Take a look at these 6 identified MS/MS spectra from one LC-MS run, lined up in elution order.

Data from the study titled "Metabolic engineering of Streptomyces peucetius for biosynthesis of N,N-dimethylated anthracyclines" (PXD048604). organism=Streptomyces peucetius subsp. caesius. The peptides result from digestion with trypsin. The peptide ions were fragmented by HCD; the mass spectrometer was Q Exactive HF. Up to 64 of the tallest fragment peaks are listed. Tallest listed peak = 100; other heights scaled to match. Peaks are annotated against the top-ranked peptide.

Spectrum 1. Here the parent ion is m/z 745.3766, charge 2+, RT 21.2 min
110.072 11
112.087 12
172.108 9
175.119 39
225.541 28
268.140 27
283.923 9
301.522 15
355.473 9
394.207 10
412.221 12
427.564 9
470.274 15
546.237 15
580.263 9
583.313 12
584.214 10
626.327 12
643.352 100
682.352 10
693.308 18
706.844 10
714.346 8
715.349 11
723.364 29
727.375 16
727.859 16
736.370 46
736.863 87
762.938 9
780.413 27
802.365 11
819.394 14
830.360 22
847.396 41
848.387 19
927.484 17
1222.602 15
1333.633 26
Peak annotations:
- y_1 +R, 175.12
- y_7, 643.35
- y_8 +H, 780.41
- y_9 +F, 927.48
- y_12 +GTH, 1222.60
- b_2 +[-17.0265]-QR, 268.14
- b_7, 847.40
- b_11^2, 580.26
- y_7-NH3, 626.33
- b_5-NH3, 546.24
- b_6-NH3, 693.31
- b_7-NH3, 830.36
- precursor-H2O^2, 736.37
- precursor-NH3^2, 736.86
- PGTGV internal, 412.22
- immonium H, 110.07
- immonium R-NH3, 112.09
Proposed peptides: {"[-17.0265]-QRGTHFHPGTGVGR": "fairly high, 90%"}
Theoretical neutral mass: 1488.7334 Da
Intensity explained: 63%
Protein: Large ribosomal subunit protein bL27 (rpmA, A0ABY6I7Z9)

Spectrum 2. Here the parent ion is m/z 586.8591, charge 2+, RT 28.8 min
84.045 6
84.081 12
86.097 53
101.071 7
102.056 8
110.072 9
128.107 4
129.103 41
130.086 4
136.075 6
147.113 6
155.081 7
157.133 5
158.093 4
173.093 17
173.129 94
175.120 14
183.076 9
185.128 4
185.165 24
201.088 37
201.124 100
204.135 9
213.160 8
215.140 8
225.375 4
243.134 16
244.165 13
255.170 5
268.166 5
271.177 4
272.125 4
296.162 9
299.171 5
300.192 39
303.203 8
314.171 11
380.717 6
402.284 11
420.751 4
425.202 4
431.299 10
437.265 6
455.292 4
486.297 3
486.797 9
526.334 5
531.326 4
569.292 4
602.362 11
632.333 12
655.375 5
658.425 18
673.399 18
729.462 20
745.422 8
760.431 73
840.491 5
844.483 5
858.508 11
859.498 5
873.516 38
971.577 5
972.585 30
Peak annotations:
- y_1 +K, 147.11
- y_3 +VR, 402.28
- y_4 +E, 531.33
- y_5 +A, 602.36
- y_6 +A, 673.40
- y_7 +S, 760.43
- y_7^2, 380.72
- y_8 +I, 873.52
- y_8^2, 437.27
- y_9 +V, 972.59
- y_9^2, 486.80
- b_2 +TV, 201.12
- b_3 +V, 300.19
- y_1-H2O, 129.10
- y_1-NH3, 130.09
- a_2, 173.13
- VI-CO internal, 185.17
- VI internal, 213.16
- AAE internal, 272.13
- immonium E-H2O, 84.05
- immonium K-NH3, 84.08
- immonium L/I, 86.10
- immonium E, 102.06
Proposed peptides: {"TVVISAAEVRK": "fairly high, 90%"}
Theoretical neutral mass: 1171.6925 Da
Intensity explained: 64%
Protein: Cell shape-determining protein MreB (mreB, A0ABY6IHJ0)
Likely also present: EALEAAGVKVGK (2+, m/z 586.34): b_2 201.09, y_2 204.14, y_3 303.20, b_3 314.17, y_4 431.30, y_7 658.43, y_8 729.46, y_9 858.51

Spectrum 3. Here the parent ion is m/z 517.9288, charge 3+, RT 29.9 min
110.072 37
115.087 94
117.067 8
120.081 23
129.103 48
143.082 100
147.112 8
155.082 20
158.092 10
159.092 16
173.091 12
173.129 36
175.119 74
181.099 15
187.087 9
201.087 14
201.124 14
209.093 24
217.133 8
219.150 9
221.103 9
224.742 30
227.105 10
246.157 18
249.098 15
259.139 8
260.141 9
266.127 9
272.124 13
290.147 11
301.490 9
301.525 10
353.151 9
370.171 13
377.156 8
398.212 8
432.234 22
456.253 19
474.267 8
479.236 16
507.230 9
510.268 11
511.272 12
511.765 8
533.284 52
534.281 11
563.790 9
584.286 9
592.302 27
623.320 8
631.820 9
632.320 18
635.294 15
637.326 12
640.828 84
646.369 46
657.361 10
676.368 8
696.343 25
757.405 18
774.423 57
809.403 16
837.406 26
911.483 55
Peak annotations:
- y_1 +R, 175.12
- y_2 +A, 246.16
- y_3 +W, 432.23
- y_4 +T, 533.28
- y_5 +L, 646.37
- y_6 +Q, 774.42
- y_7 +H, 911.48
- y_9^2 +SQ, 563.79
- y_10^2 +G, 592.30
- y_11^2 +P, 640.83
- b_2 +AA, 143.08
- b_3 +E, 272.12
- y_1-NH3, 158.09
- y_6-NH3, 757.41
- y_8-H2O^2, 511.27
- y_8-NH3^2, 511.77
- y_11-H2O^2, 631.82
- y_11-NH3^2, 632.32
- y_12-H2O^2, 696.34
- a_2, 115.09
- PG internal, 155.08
- AE-CO internal, 173.09
- AE internal, 201.09
- EP-H2O internal, 209.09
- EP internal, 227.11
- QH internal, 266.13
- PGSQ internal, 370.17
- PGSQH internal, 507.23
- immonium H, 110.07
- immonium W, 159.09
Proposed peptides: {"AAEPGSQHQLTWAR": "high, 99%"}
Theoretical neutral mass: 1550.7590 Da
Intensity explained: 66%
Protein: Aminopeptidase N (pepN, A0ABY6I5E3)

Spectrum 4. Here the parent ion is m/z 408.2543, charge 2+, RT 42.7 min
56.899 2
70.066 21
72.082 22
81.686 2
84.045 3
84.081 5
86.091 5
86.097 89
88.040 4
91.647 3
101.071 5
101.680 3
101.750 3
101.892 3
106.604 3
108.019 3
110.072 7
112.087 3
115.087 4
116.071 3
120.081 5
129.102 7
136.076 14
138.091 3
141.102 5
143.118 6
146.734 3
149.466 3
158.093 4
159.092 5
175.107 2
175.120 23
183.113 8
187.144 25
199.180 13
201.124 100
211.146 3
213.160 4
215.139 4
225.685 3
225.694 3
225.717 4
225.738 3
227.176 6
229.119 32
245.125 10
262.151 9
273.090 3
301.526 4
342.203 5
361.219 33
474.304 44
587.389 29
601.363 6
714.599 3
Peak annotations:
- y_1 +R, 175.12
- y_2 +S, 262.15
- y_3 +V, 361.22
- y_4 +L, 474.30
- y_5 +L, 587.39
- b_2 +DL, 229.12
- b_3 +L, 342.20
- y_1-NH3, 158.09
- y_2-NH3, 245.13
- a_1, 88.04
- a_2, 201.12
- LL-CO internal, 199.18
- LV internal, 213.16
- LL internal, 227.18
- immonium V, 72.08
- immonium L/I, 86.10
- immonium R-NH3, 112.09
Proposed peptides: {"DLLLVSR": "high, 99%"}
Theoretical neutral mass: 814.4913 Da
Intensity explained: 69%
Protein: SDR family NAD(P)-dependent oxidoreductase (OGH68_35470, A0ABY6IHL6)

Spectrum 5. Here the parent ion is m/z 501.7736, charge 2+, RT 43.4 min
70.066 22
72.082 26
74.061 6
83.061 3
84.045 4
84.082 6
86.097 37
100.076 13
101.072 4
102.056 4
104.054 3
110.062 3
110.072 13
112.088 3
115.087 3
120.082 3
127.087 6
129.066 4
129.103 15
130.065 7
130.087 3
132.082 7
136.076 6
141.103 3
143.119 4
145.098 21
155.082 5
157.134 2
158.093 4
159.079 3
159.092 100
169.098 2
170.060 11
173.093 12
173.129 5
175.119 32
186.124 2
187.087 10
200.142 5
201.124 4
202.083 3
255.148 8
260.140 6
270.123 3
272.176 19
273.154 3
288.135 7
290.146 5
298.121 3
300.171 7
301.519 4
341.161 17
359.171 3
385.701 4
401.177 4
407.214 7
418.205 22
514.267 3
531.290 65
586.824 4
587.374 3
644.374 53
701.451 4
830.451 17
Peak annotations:
- y_1 +R, 175.12
- y_2 +D, 290.15
- y_3 +Q, 418.21
- y_4 +L, 531.29
- y_5 +L, 644.37
- y_6 +W, 830.45
- b_2 +AT, 173.09
- b_3 +W, 359.17
- y_1-NH3, 158.09
- y_3-NH3, 401.18
- y_4-NH3, 514.27
- y_6-NH3^2, 407.21
- b_2-H2O, 155.08
- b_3-H2O, 341.16
- a_2, 145.10
- TW-CO internal, 260.14
- TW-H2O internal, 270.12
- WL-CO internal, 272.18
- TW internal, 288.14
- WL internal, 300.17
- immonium T, 74.06
- immonium Q-NH3, 84.05
- immonium L/I, 86.10
- immonium Q, 101.07
- immonium R-NH3, 112.09
- immonium W, 159.09
Proposed peptides: {"ATWLLQDR": "high, 99%"}
Theoretical neutral mass: 1001.5294 Da
Intensity explained: 66%
Protein: Type 1 glutamine amidotransferase domain-containing protein (OGH68_33940, A0ABY6IG60)

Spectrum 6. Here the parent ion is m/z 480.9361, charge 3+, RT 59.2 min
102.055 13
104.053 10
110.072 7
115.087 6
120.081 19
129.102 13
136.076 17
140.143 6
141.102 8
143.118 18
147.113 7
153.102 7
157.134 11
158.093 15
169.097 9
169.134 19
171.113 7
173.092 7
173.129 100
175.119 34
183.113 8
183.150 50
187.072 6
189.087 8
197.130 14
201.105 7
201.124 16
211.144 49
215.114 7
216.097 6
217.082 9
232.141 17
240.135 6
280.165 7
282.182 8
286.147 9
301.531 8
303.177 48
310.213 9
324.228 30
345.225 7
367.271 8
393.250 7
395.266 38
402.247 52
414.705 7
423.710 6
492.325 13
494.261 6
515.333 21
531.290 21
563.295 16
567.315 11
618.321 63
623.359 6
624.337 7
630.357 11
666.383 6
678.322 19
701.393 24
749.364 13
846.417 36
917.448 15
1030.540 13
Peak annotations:
- y_1 +R, 175.12
- y_2 +G, 232.14
- y_3 +A, 303.18
- y_4 +V, 402.25
- y_5 +E, 531.29
- y_6 +S, 618.32
- y_7 +M, 749.36
- y_8 +P, 846.42
- y_8^2, 423.71
- y_9 +A, 917.45
- y_10 +L, 1030.54
- b_2 +SL, 201.12
- y_1-NH3, 158.09
- y_2-NH3, 215.11
- y_8-H2O^2, 414.71
- b_2-H2O, 183.11
- b_3-H2O, 280.17
- b_4-H2O, 393.25
- a_2, 173.13
- AP-CO internal, 141.10
- VA-CO internal, 143.12
- AP internal, 169.10
- VA internal, 171.11
- LP-CO internal, 183.15
- SE-CO internal, 189.09
- LP internal, 211.14
- SE internal, 217.08
- LAP internal, 282.18
- LPL internal, 324.23
- PLLA internal, 395.27
- PLLAPM internal, 623.36
- immonium E, 102.06
- immonium M, 104.05
Proposed peptides: {"SLPLLAPMSEVAGR": "high, 99%"}
Theoretical neutral mass: 1439.7806 Da
Intensity explained: 69%